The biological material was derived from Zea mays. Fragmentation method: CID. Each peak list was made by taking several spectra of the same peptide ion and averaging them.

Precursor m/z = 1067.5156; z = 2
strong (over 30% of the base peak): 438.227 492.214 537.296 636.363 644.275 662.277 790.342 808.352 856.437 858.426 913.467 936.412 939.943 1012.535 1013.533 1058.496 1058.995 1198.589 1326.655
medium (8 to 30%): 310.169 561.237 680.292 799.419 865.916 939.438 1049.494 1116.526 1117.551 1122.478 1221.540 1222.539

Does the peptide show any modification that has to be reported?
None.

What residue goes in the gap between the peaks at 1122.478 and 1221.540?
The gap comes to 99.062. The residue that fits is valine (V), residue mass 99.068.

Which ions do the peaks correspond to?
y(2) 310.169
y(3) 438.227
y(4) 537.296
y(5) 636.363
y(6) 799.419
y(7) 856.437
y(8) 913.467
y(9) 1012.535
y(11) 1198.589
y(13) 1326.655
b(4) 492.214
b(6) 680.292
b(7) 808.352
b(9) 936.412
b(11) 1122.478
b(12) 1221.540
b(5)-18 561.237
b(6)-18 662.277
b(7)-18 790.342
precursor-18^2+ 1058.496
precursor-17^2+ 1058.995
y(9) isotope 1013.533
b(12) isotope 1222.539

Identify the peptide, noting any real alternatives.
AWFSSTQGAGEVGGYVVQYK (very high, 99%)